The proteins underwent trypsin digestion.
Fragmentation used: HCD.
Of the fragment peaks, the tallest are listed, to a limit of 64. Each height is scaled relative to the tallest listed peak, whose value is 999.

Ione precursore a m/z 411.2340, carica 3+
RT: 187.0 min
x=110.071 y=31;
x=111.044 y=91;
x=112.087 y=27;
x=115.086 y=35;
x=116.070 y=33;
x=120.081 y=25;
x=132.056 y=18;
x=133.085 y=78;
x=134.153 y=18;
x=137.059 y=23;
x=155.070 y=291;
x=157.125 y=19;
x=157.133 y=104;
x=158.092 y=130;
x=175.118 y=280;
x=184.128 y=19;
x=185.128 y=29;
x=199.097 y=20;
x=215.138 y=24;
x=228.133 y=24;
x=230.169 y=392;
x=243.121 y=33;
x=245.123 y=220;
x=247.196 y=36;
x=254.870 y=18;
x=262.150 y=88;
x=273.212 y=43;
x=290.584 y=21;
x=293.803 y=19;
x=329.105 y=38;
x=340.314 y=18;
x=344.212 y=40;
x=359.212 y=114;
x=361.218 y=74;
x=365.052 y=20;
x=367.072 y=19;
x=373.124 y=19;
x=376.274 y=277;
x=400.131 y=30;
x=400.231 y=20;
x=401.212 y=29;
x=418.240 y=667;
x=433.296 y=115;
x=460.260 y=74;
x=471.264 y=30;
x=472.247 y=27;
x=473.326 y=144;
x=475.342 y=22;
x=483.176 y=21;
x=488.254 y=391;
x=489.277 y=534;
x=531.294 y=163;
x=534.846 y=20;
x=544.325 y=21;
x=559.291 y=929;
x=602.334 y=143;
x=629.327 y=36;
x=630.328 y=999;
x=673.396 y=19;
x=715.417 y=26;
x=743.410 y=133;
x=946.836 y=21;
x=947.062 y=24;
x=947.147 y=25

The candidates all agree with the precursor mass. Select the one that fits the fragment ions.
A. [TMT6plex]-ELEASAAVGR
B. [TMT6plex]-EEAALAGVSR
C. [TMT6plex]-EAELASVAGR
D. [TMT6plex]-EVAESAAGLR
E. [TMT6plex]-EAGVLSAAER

B
How many b and y ions match? 2 for A, 11 for B, 6 for C, 2 for D and 2 for E.

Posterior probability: 0.99
Marked peaks: 112.087 [imm. R-NH3] | 157.133 [AL-CO internal] | 158.092 [y(1)-NH3] | 175.118 [y(1)] | 185.128 [AL internal] | 228.133 [AGV internal] | 230.169 [intact tag] | 245.123 [y(2)-NH3] | 262.150 [y(2)] | 359.212 [b(1)] | 361.218 [y(3)] | 400.231 [y(4)-H2O] | 401.212 [y(4)-NH3] | 418.240 [y(4)] | 460.260 [a(2)] | 471.264 [y(5)-H2O] | 472.247 [y(5)-NH3] | 488.254 [b(2)] | 489.277 [y(5)] | 531.294 [a(3)] | 559.291 [b(3)] | 602.334 [a(4)] | 630.328 [b(4)] | 673.396 [y(7)] | 715.417 [a(5)] | 743.410 [b(5)]